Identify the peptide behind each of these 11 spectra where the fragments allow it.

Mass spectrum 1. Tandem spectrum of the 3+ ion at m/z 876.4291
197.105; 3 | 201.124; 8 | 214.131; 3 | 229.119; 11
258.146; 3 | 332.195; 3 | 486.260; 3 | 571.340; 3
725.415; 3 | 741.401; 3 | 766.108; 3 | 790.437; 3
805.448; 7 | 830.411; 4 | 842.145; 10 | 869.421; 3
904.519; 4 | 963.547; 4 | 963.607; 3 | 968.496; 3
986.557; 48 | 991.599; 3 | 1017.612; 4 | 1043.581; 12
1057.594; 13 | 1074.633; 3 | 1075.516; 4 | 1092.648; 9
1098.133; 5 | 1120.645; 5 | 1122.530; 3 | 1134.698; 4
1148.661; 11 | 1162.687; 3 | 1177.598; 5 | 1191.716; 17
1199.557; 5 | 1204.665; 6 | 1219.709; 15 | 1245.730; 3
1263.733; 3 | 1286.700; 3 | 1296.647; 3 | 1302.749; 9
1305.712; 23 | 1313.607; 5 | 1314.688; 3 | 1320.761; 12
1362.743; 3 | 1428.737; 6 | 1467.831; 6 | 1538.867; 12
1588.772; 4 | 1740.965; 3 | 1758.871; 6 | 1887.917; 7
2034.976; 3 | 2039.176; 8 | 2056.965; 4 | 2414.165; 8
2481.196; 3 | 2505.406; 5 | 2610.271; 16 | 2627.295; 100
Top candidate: GRPLFPHVLC(+57.02)HNC(+57.02)AVEFNFGQK
How sure: near certain, 99%
Next best: none found
Modified residues: carbamidomethylation on C10 and carbamidomethylation on C13
Error: -1.2 ppm
Protein: Heterogeneous nuclear ribonucleoprotein U (HNRNPU, Q00839)
Taxon: Homo sapiens
Termini: one end was not made by the enzyme
Residues whose order the peaks leave open: G1-R2, P3-F5, P6-H7, C10-H11, N18-F19, G20-Q21
Identified fragments:
b2-NH3	197.105
b2	214.131
y2-NH3	258.146
y3	332.195
b5	571.340
b7	805.448
b14++	830.411
y7	869.421
b8	904.519
y8	968.496
b9	1017.612
y10	1199.557
a11	1286.700
y11	1313.607
b11	1314.688
b12	1428.737
b13	1588.772
b15	1758.871
b16	1887.917
b17	2034.976
y17	2056.965
y20	2414.165
b21	2481.196
parent	2627.295

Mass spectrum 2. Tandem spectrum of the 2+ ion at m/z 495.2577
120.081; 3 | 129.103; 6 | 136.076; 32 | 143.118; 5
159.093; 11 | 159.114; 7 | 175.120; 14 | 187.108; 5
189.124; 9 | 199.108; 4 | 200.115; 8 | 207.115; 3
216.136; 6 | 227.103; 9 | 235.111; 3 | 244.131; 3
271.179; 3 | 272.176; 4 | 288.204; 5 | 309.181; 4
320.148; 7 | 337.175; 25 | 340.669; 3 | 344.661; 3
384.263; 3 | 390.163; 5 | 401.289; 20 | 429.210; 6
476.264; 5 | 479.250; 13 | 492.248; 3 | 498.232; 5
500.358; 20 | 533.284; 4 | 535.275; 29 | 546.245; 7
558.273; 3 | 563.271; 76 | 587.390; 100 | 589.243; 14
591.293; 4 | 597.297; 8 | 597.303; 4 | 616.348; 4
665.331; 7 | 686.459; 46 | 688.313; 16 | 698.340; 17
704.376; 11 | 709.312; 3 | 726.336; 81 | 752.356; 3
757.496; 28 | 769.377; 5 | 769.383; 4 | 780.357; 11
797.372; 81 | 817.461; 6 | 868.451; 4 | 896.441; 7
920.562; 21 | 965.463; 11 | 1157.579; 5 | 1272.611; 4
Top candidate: unidentified

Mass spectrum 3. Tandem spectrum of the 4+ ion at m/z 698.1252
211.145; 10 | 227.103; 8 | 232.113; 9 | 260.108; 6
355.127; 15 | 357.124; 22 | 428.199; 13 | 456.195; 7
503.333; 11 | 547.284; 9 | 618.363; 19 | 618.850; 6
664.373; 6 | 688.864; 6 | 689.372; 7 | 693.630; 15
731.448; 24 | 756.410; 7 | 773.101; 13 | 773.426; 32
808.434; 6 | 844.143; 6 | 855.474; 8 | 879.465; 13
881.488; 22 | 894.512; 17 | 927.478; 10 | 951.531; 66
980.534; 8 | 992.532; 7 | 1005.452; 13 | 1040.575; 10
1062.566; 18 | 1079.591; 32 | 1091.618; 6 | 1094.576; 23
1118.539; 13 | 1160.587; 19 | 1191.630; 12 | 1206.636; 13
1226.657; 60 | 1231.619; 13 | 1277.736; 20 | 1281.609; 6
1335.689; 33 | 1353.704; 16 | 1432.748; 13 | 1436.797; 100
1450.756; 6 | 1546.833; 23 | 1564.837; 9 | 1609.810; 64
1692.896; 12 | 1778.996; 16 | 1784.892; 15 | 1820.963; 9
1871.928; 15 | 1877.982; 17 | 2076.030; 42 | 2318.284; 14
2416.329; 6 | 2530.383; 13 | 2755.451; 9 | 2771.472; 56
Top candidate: QMNVGTRPINLEPIFQGYIDSLKR
How sure: near certain, 99%
Next best: none found
Modified residues: none
Error: +0.8 ppm
Protein: Keratin, type II cytoskeletal 2 epidermal (KRT2, P35908)
Taxon: Homo sapiens
Termini: one end was not made by the enzyme
Residues whose order the peaks leave open: Q1-M2, G5-E12, S21-R24
Identified fragments:
PI internal	211.145
EP internal	227.103
a2	232.113
b2	260.108
b3-NH3	357.124
b4-NH3	456.195
y4	503.333
b10-H2O++	547.284
y5	618.363
PINLEP internal	664.373
parent-H2O++++	693.630
y6	731.448
y20+++	773.101
b14-H2O++	773.426
y22+++	844.143
y7	894.512
y8	951.531
y9-NH3	1062.566
y9	1079.591
b11-H2O	1206.636
y10	1226.657
b12-H2O	1335.689
b12	1353.704
b13-H2O	1432.748
y12	1436.797
b13	1450.756
b14-NH3	1546.833
b15-H2O	1692.896
b16-H2O	1820.963
b17-H2O	1877.982
y21	2416.329
y22	2530.383

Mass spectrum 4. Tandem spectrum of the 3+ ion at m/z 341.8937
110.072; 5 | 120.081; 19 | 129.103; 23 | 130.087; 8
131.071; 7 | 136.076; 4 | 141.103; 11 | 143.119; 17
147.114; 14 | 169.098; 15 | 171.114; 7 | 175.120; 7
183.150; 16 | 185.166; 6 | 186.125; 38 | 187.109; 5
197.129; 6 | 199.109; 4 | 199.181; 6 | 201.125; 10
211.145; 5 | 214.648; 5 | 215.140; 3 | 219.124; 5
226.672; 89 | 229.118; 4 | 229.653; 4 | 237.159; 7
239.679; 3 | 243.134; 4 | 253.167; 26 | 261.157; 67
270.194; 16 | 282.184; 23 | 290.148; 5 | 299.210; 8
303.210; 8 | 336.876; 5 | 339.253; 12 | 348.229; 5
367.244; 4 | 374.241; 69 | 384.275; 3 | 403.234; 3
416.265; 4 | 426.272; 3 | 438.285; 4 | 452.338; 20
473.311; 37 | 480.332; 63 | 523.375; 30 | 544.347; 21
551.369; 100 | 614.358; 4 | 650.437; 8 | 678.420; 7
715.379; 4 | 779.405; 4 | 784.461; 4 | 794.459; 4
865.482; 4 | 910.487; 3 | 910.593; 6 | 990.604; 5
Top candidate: LRPIAVIK(+57.02)G
How sure: likely, 70%
Next best: none found
Identified fragments:
AV-CO internal	143.119
AV internal	171.114
b3-H2O++	175.120
PI-CO internal	183.150
PI internal	211.145
y4++	237.159
b2-NH3	253.167
y2	261.157
b2	270.194
PIA internal	282.184
IK(+57.02) internal	299.210
a3	339.253
b3	367.244
y3	374.241
RPIA internal	438.285
a4	452.338
y4	473.311
b4	480.332
a5	523.375
y5	544.347
b5	551.369
b6	650.437
y8	910.593

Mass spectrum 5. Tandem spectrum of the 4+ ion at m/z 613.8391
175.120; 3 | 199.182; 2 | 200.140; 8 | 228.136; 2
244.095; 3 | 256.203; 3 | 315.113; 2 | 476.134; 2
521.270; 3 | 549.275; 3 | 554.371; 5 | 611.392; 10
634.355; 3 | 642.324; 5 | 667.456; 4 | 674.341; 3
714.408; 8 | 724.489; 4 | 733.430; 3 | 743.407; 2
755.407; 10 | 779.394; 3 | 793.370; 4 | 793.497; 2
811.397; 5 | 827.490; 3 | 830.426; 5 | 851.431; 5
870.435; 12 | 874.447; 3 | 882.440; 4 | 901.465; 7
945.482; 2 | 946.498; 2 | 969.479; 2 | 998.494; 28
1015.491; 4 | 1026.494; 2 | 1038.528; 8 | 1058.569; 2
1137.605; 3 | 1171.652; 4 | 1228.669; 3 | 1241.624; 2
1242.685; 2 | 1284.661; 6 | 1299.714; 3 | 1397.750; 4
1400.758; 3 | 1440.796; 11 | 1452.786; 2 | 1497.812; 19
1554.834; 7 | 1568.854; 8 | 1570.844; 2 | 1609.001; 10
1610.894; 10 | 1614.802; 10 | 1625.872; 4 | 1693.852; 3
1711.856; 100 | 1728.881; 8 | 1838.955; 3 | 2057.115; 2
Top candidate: no peptide assigned

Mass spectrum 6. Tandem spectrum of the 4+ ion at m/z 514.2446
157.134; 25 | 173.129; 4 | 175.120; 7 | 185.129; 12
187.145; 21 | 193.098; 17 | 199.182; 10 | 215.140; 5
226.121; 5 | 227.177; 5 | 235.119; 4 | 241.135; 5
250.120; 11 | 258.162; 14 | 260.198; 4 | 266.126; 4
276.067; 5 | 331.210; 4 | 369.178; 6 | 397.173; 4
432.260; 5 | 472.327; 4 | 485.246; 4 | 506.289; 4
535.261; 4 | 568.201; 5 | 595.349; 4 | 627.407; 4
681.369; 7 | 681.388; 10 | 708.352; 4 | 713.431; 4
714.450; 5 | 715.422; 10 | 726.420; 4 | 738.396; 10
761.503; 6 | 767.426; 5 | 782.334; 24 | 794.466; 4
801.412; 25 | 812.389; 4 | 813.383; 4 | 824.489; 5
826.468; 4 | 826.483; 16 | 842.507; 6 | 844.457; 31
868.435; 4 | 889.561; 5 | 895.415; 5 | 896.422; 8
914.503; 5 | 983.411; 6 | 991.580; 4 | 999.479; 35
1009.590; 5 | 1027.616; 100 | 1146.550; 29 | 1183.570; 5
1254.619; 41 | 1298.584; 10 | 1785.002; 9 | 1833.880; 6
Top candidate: (+57.02)-GYPHLC(+57.02)SIC(+57.02)DLPVHSNK
How sure: long shot, 25%
Next best: GYPH(+57.02)LC(+57.02)SIC(+57.02)DLPVHSNK (long shot, 10%)
Identified fragments for the first candidate:
a2	250.120
y4	485.246
y9++	535.261
y6	681.369
y7	794.466

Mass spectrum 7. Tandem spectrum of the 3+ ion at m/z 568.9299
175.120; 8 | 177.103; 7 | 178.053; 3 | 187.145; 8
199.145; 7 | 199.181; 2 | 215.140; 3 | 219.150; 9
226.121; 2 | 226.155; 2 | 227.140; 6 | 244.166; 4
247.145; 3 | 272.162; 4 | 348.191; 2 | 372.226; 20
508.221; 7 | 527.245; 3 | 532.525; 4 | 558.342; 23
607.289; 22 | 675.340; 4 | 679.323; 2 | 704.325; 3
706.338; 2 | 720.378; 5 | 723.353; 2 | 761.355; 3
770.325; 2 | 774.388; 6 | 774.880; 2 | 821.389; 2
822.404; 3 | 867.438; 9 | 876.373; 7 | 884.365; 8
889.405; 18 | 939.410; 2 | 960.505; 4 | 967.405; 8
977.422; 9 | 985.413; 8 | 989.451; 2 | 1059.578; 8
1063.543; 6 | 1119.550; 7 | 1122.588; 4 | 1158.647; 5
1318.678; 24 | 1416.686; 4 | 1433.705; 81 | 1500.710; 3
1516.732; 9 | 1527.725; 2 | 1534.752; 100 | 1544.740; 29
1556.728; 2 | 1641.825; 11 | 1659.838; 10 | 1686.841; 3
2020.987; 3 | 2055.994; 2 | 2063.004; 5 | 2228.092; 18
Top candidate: (+57.02)-FNAHGDANTIVC(+57.02)NSK
How sure: long shot, 30%
Next best: none found
Identified fragments:
a1	177.103
y3	348.191
y4	508.221
b4	527.245
y5	607.289
y6	720.378
b7	770.325
b8	884.365
b9-H2O	967.405
b9	985.413
y14	1500.710

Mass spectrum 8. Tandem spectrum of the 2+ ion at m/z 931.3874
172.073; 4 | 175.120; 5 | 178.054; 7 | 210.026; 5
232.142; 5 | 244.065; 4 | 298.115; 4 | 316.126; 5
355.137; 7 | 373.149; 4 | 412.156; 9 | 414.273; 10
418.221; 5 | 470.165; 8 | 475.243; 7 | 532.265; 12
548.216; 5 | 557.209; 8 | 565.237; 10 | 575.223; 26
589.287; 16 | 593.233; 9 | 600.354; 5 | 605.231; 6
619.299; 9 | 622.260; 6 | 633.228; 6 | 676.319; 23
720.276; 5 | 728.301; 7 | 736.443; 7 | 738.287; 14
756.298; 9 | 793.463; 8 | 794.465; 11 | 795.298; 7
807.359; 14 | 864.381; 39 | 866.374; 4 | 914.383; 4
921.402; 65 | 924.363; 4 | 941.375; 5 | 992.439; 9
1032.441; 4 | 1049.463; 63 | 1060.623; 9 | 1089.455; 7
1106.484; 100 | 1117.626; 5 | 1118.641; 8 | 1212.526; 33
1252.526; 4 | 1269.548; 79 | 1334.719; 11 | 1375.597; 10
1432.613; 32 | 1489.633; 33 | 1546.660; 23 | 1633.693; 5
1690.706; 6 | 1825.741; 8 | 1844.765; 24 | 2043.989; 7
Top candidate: unknown

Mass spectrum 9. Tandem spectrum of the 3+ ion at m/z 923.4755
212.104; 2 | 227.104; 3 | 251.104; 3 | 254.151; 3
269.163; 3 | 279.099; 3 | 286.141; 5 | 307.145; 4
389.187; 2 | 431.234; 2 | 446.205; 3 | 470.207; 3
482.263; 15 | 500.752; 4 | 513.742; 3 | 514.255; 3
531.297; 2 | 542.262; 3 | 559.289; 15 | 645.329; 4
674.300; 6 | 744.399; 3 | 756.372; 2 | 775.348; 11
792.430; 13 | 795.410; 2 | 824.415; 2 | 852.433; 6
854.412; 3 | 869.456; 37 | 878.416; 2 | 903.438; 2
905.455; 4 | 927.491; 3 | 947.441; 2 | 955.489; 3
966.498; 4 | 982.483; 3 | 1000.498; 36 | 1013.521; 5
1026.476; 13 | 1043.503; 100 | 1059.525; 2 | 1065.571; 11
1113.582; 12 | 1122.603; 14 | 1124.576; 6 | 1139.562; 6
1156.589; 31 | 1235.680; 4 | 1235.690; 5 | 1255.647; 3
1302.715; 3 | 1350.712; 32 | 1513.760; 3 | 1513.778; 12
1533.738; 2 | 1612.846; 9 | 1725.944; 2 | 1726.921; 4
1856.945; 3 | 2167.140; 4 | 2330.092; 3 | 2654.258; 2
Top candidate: IGPYQPNVPVGIDYVIPK(+43.01)TGFYC(+57.02)K
How sure: very likely, 90%
Next best: none found
Modified residues: carbamylation on K18 and carbamidomethylation on C23
Error: +0.1 ppm
Protein: Matrin-3 (MATR3, P43243)
Taxon: Homo sapiens
Residues whose order the peaks leave open: I1-Y4, P6-V8, P17-K18, G20-F21, C23-K24
Identified fragments:
PN internal	212.104
DY-CO internal	251.104
PVG internal	254.151
PK(+43.01) internal	269.163
DY internal	279.099
GID internal	286.141
y2	307.145
PYQ internal	389.187
b4	431.234
GPYQ internal	446.205
y3	470.207
PVGID internal	482.263
y8-NH3++	513.742
a5	531.297
b5-NH3	542.262
b5	559.289
PVGIDY internal	645.329
y5	674.300
y6	775.348
y14++	852.433
b8	869.456
b9	966.498
y8-NH3	1026.476
y8	1043.503
b10	1065.571
b11	1122.603
y9-NH3	1139.562
y9	1156.589
b12	1235.680
y10	1255.647
b13	1350.712
b14	1513.760
y12	1533.738
b15	1612.846
b16	1725.944

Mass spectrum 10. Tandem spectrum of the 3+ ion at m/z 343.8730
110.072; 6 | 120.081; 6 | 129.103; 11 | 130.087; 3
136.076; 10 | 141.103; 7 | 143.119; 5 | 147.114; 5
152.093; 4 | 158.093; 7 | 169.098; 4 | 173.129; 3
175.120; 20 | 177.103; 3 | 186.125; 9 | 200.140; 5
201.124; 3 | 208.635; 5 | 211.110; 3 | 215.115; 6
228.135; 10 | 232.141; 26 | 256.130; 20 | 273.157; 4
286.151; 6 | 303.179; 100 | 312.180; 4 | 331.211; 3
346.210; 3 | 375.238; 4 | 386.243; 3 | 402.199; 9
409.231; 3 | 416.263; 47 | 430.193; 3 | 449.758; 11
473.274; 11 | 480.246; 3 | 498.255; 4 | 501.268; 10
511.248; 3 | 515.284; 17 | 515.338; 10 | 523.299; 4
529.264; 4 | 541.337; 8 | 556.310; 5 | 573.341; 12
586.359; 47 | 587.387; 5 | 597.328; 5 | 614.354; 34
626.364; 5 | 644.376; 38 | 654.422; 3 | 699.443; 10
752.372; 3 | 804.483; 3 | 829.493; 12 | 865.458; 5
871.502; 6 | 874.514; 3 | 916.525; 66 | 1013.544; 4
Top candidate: (+57.02)-IKDTVLQR
How sure: long shot, 35%
Next best: IK(+57.02)DTVLQR (long shot, 30%); IKD(+57.02)TVLQR (long shot, 10%)
Identified fragments for the first candidate:
b2-H2O++	141.103
a1	143.119
y2++	152.093
y1-NH3	158.093
y1	175.120
y3++	208.635
y2-NH3	286.151
y2	303.179
a3	386.243
y3	416.263
b4-NH3	498.255
b4	515.284
y4	515.338
a5	586.359
b5-NH3	597.328
b5	614.354

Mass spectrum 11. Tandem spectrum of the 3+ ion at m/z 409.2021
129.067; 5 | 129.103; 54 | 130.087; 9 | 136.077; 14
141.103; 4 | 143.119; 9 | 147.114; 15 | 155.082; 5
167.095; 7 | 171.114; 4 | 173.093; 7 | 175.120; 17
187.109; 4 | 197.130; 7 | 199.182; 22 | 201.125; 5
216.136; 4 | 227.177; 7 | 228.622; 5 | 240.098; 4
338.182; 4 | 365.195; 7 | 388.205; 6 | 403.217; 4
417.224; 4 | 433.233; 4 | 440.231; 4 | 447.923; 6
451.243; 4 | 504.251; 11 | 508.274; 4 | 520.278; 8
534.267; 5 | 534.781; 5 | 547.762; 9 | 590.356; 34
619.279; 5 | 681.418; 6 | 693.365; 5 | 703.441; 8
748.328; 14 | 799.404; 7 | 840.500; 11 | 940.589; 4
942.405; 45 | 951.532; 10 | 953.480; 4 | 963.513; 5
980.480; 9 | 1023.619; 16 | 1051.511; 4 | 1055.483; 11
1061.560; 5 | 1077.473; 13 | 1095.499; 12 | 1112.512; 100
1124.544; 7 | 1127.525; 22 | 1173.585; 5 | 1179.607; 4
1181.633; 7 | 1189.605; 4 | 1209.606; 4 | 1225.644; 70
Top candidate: LGIH(+57.02)EDSQNR
How sure: likely, 70%
Next best: none found
Identified fragments:
a2	143.119
b2	171.114
y1	175.120
GIH(+57.02) internal	365.195
y3	417.224
y4	504.251
y9-H2O++	547.762
y5	619.279
y6	748.328
y7	942.405
y8	1055.483
y9-NH3	1095.499
y9	1112.512

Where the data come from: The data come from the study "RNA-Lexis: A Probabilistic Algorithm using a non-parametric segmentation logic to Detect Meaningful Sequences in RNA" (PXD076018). This sample is of Homo sapiens origin. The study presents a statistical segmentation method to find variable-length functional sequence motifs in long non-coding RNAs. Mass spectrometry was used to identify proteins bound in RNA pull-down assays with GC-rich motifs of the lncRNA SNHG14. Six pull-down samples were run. Digest: trypsin. Run on Orbitrap Exploris 480. Fragments with a clear isotope pattern were recalculated as singly charged ions.